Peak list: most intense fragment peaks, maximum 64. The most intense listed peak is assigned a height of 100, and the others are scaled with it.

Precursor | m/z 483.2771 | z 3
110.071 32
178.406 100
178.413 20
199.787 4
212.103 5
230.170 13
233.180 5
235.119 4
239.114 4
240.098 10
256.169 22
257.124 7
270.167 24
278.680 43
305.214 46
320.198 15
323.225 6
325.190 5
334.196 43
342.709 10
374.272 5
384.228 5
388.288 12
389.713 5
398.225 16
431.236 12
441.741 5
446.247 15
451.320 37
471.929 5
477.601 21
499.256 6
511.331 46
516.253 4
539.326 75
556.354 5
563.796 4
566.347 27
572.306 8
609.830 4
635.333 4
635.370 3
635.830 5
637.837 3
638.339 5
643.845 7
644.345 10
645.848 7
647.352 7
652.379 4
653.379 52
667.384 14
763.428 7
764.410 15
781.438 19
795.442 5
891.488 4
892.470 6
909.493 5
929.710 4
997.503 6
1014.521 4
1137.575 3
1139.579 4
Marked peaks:
mz,ion
110.071,imm. H
257.124,internal QQ
270.167,b2²⁺
305.214,tag ion
325.190,b3-H2O²⁺
334.196,b3²⁺
374.272,a1
389.713,b4-NH3²⁺
398.225,b4²⁺
441.741,b5²⁺
446.247,y5-H2O²⁺
451.320,y1
477.601,precursor-NH3³⁺
499.256,b6²⁺
511.331,a2
539.326,b2
566.347,y2
635.370,y3-H2O
653.379,y3
667.384,b3
763.428,y4-H2O
764.410,y4-NH3
781.438,y4
795.442,b4
891.488,y5-H2O
892.470,y5-NH3
909.493,y5
997.503,b6
Call: (tmtpro)-PHQQSDK(tmtpro)
Match probability: 0.98
Close rivals: none in contention
Molecular formula: C50[13C]14H104N14[15N]4O19; Mass error: +1.3 ppm; Explained intensity: 59%; Bonds covered: 5 of 6; Measured neutral mass: 1446.809 Da; Order not fixed by the main ion series: P1-H2

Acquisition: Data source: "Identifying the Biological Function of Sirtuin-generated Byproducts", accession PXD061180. The sample was sourced from Homo sapiens. Sample details: strain: HCT116; material: cell lysate; extract: soluble fraction after 48-58 °C heat gradient; multiplexed treatments: water control, O-acetyl-ADP-ribose, ADP-ribose, nicotinamide, NAD, AMP (1 mM each). The proteins had been digested by trypsin. Fragmentation was carried out by HCD, with Orbitrap Fusion Lumos as the instrument.